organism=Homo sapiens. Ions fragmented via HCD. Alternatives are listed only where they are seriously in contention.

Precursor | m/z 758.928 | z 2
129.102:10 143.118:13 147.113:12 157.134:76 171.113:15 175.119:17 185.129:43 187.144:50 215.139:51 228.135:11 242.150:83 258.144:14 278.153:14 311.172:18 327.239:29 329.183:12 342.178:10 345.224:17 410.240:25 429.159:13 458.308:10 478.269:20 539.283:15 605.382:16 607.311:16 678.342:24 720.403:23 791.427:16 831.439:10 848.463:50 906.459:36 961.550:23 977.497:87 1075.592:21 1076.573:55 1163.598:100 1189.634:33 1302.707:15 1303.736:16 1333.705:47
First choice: TLLNNLQDFLAVR
Est. probability: 0.99
Modified residues: none
Theoretical neutral mass: 1515.8409 Da
Share of listed intensity explained: 31%
Bonds covered: 10 of 12
Species: Homo sapiens
Neutral mass: 1515.841 Da
Residues the ladder does not order: T1-L2, A11-V12
Ion assignments:
175.119 y1
187.144 a2
215.139 b2
342.178 internal LNN
345.224 y3
458.308 y4
539.283 b5-NH3
605.382 y5
720.403 y6
831.439 y7-NH3
848.463 y7
961.550 y8
1075.592 y9
1189.634 y10
1302.707 y11